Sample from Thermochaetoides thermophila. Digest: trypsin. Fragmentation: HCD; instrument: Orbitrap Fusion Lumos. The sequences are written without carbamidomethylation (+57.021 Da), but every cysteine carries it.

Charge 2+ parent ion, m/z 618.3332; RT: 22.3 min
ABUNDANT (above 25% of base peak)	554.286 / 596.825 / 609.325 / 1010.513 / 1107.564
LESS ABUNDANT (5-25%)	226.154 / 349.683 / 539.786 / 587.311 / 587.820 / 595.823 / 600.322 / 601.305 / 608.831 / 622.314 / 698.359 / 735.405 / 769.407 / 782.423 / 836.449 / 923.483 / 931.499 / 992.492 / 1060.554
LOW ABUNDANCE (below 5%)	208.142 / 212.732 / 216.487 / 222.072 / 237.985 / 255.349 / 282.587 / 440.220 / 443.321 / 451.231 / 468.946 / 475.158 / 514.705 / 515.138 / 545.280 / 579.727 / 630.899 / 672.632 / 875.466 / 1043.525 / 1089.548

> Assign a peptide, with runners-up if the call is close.
KPSSTLSSVSSR, probability 99%

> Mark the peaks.
mz,ion
609.325,precursor-18(2+)
1107.564,y11
1010.513,y10
554.286,y11(2+)
226.154,b2
622.314,y6
923.483,y9
735.405,y7
836.449,y8
992.492,y10-18
1089.548,y11-18
1043.525,b11-18
545.280,y11-18(2+)
208.142,b2-18

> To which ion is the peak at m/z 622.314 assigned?
m/z 622.314 is identified as y6, representing the last 6 residues (SSVSSR), charge 1+.

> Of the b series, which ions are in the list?
b2.

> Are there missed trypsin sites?
No missed cleavages.